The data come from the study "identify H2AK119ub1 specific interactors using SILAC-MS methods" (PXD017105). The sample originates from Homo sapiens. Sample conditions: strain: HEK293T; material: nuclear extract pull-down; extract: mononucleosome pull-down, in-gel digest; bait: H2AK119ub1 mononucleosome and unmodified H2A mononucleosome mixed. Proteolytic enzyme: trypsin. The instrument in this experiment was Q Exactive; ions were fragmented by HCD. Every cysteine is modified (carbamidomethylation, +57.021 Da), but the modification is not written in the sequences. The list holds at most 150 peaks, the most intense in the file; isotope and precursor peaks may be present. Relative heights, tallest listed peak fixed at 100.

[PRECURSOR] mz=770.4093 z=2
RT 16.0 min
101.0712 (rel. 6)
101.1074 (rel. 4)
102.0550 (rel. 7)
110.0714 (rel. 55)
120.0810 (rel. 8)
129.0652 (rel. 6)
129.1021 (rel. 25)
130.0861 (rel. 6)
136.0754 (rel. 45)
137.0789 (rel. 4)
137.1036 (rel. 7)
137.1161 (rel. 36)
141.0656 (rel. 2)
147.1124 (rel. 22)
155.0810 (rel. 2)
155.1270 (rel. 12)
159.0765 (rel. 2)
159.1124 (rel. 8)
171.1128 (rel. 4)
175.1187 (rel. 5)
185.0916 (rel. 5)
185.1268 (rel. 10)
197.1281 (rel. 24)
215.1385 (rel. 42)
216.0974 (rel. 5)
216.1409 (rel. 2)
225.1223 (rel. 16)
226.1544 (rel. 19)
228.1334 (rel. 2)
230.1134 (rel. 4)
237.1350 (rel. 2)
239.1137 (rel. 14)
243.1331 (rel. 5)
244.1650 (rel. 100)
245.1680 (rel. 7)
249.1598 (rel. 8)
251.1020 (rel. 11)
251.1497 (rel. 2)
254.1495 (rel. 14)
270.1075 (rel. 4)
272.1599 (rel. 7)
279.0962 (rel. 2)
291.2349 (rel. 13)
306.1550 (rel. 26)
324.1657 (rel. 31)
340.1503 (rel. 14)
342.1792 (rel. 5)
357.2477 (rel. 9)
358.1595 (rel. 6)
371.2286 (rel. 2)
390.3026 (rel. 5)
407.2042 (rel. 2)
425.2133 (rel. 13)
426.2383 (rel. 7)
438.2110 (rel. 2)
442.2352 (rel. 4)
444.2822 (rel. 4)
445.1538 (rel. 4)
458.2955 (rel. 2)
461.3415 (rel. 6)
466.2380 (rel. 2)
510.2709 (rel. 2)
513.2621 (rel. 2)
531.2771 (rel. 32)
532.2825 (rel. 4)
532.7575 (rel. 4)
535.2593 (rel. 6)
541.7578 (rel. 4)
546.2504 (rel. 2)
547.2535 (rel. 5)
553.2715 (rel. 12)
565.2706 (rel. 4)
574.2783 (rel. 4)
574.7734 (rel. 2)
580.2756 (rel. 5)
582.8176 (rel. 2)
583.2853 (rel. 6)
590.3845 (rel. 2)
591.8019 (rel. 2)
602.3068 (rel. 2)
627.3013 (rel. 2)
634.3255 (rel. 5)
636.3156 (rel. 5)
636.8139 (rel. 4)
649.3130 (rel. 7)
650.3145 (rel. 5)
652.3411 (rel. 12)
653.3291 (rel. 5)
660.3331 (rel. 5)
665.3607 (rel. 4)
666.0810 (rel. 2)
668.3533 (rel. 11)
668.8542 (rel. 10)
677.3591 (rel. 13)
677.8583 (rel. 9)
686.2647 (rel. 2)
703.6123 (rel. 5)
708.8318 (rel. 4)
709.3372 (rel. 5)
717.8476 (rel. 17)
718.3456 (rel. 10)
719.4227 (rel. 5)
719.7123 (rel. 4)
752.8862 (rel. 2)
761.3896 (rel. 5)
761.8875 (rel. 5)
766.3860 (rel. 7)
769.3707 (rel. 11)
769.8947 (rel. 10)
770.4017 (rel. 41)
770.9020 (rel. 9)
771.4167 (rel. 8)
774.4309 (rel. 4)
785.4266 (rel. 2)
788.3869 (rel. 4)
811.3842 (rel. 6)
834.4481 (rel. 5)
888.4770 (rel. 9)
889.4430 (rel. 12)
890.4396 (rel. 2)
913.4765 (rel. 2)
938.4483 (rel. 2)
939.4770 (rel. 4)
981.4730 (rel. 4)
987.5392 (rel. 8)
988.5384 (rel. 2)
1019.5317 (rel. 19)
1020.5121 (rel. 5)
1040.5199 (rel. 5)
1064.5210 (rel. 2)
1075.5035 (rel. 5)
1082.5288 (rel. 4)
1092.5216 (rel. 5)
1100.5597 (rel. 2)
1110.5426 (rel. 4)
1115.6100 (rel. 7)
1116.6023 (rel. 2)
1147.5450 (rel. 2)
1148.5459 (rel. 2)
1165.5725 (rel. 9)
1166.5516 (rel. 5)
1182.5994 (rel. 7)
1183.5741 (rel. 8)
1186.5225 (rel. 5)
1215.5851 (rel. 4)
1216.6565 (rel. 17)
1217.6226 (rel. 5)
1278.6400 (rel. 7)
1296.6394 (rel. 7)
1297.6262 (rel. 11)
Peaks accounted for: 147.1124 -> y1 +K; 244.1650 -> y2 +P; 357.2477 -> y3 +L; 458.2955 -> y4 +T; 774.4309 -> y7 +TNT; 888.4770 -> y8 +N; 987.5392 -> y9 +V; 1115.6100 -> y10 +Q; 1216.6565 -> y11 +T; 677.3591 -> y12²⁺ +H; 324.1657 -> b3 +SVH; 425.2133 -> b4 +T; 553.2715 -> b5 +Q; 652.3411 -> b6 +V; 766.3860 -> b7 +N; 981.4730 -> b9 +TN; 1082.5288 -> b10 +T; 541.7578 -> b10²⁺; 1183.5741 -> b11 +T; 1296.6394 -> b12 +L; 129.1021 -> y1-H2O; 130.0861 -> y1-NH3; 226.1544 -> y2-H2O; 668.3533 -> y12-H2O²⁺; 306.1550 -> b3-H2O; 407.2042 -> b4-H2O; 535.2593 -> b5-H2O; 634.3255 -> b6-H2O; 1064.5210 -> b10-H2O; 532.7575 -> b10-H2O²⁺; 1165.5725 -> b11-H2O; 1166.5516 -> b11-NH3; 583.2853 -> b11-H2O²⁺; 1278.6400 -> b12-H2O; 159.1124 -> a2; 761.3896 -> precursor-H2O²⁺; 197.1281 -> internal-TL-H2O; 215.1385 -> internal-TL; 216.0974 -> internal-NT; 228.1334 -> internal-QV; 230.1134 -> internal-TQ; 237.1350 -> internal-VH; 239.1137 -> internal-HT; 342.1792 -> internal-QVN; 466.2380 -> internal-VHTQ; 101.0712 -> Imm-Q; 101.1074 -> Imm-K; 110.0714 -> Imm-H; 216.1409 -> internal-TL 13C; 245.1680 -> y2 13C; 668.8542 -> y12-H2O²⁺ 13C; 677.8583 -> y12²⁺ 13C; 761.8875 -> precursor-H2O²⁺ 13C; 988.5384 -> y9 13C
Proposed peptide: SVHTQVNTNTTLPK (confident)
Modified residues: none
Monoisotopic mass: 1538.8053 Da
Backbone bonds with an ion: 11 of 13
From protein: N-acetyltransferase ESCO1 (ESCO1, Q5FWF5)
Neutral mass: 1538.804 Da
Order not shown by the fragments: S1-V2, T8-N9